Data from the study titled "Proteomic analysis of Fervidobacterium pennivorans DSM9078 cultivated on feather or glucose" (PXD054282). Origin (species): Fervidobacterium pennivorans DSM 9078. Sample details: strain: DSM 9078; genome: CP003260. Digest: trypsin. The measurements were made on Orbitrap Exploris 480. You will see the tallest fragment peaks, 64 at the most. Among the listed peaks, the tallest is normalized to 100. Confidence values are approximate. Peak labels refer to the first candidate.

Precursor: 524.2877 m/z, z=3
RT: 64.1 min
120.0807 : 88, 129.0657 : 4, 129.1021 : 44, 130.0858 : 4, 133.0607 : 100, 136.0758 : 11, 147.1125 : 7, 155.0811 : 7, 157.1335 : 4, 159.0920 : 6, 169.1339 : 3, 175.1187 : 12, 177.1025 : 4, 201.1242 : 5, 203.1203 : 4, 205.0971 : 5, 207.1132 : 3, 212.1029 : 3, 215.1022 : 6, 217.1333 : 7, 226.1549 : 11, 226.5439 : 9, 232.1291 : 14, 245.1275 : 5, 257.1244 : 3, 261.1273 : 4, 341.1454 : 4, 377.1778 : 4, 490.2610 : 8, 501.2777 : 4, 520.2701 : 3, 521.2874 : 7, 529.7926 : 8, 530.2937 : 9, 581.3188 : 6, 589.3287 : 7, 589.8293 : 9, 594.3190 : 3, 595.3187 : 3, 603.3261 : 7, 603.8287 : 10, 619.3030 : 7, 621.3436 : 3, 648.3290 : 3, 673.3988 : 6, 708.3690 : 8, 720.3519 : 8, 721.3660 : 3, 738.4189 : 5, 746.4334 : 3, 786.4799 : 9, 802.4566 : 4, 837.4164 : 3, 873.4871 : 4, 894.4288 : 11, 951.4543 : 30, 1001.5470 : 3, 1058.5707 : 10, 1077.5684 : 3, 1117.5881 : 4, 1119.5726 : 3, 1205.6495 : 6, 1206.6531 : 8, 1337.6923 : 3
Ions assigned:
  175.1187 y(1) +R
  377.1778 y(3) +SD
  490.2610 y(4) +L
  619.3030 y(5) +E
  720.3519 y(6) +T
  738.4189 b(6)
  589.3287 b(10)-NH3++
  136.0758 Imm-Y
  589.8293 b(10)-NH3++ M+1
Proposed sequence: KIVYYALTELSDR (strong, 90%)
Elemental formula: C72H115N17O22 | Bonds covered: 6 of 12 | Protein match: Asp23/Gls24 family envelope stress response protein (Ferpe_0904, H9UBX2) | Position in protein: 19-31 | Taxon: Fervidobacterium pennivorans | Order not fixed by the main ion series: K1-A6, S11-D12